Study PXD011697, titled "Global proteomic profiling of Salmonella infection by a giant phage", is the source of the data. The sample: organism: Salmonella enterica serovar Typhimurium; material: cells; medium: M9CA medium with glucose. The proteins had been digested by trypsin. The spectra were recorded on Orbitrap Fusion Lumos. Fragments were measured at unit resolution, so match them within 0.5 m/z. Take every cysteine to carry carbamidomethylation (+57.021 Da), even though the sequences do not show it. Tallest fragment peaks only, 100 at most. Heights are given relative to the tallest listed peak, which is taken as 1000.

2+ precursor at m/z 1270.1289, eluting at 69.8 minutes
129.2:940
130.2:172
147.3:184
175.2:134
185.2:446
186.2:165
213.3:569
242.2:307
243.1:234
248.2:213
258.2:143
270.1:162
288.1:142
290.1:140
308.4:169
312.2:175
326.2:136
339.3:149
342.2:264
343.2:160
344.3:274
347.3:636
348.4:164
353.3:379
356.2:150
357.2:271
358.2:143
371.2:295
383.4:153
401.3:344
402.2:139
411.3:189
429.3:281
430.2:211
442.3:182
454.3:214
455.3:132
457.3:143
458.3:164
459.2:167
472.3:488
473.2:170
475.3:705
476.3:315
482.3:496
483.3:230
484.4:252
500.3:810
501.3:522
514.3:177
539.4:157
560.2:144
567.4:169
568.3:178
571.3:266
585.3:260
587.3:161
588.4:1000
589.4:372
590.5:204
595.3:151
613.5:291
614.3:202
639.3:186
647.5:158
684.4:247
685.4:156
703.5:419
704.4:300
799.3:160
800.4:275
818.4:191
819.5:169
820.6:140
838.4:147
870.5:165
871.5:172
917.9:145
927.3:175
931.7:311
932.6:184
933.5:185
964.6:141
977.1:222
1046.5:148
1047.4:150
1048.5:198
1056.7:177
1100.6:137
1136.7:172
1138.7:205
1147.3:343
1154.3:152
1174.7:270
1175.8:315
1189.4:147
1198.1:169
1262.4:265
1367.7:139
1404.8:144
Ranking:
* VLESAIAN(+0.98)AEHNDGADIDDLKVTK (0.80)
* VLESAIANAEHN(+0.98)DGADIDDLKVTK (0.15)
The site of the modification is ambiguous.
Peaks accounted for, assuming the first:
y(1)-H2O: 129.2
y(1): 147.3
a(2): 185.2
b(2): 213.3
y(2): 248.2
b(3): 342.2
y(3): 347.3
a(4): 401.3
b(4)-H2O: 411.3
b(4): 429.3
y(4)-NH3: 458.3
a(5): 472.3
y(4): 475.3
b(5)-H2O: 482.3
b(5): 500.3
y(5): 588.4
y(5) M+1: 589.4
b(6)-H2O: 595.3
b(6): 613.5
b(7): 684.4
y(6): 703.5
b(8): 799.3
y(7): 818.4
b(9): 870.5
y(8): 931.7
y(8) M+1: 932.6
y(9): 1046.5
b(11): 1136.7
y(11): 1174.7